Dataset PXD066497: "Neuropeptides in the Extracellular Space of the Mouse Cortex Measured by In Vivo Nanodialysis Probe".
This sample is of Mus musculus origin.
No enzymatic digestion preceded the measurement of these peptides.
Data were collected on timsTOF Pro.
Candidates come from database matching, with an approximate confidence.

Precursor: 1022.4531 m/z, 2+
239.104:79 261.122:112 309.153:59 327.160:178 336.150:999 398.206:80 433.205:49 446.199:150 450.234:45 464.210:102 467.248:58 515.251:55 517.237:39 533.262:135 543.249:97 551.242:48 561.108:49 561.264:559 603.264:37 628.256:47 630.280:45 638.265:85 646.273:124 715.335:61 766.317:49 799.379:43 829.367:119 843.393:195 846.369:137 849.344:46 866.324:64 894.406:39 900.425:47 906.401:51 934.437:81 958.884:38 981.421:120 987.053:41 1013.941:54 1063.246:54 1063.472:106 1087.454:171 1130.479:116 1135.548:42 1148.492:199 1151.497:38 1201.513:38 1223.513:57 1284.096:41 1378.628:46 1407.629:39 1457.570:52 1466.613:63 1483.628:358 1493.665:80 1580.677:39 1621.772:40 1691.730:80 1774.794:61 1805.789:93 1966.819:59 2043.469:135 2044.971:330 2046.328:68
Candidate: AYPTQPGQGYSQQSSQPYG
Reliability: 0.99
Close rivals: nothing close
PTMs: none | Molecular formula: C89H126N24O32 | Calculated mass: 2042.8970 Da | Precursor error: -2.6 ppm | Cleavages seen: 13 of 18 | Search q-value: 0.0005 | Precursor neutral mass: 2042.892 Da
Peaks accounted for:
- 336.15: y3
- 561.26: b5
- 1483.63: y14
- 843.39: b8
- 446.20: y4-18
- 981.42: y9
- 261.12: internal-YP
- 1063.47: b10
- 464.21: y4
- 543.25: b5-18
- 1805.79: b17
- 638.27: y6
- 1493.67: b14
- 1691.73: b16-17
- 239.10: y2
- 1466.61: y14-17
- 715.34: b7
- 1013.94: precursor-17(2+)
- 433.21: b4
- 766.32: y7
- 551.24: y5
- 900.43: b9
- 894.41: y8
- 1580.68: b15
- 1201.51: y11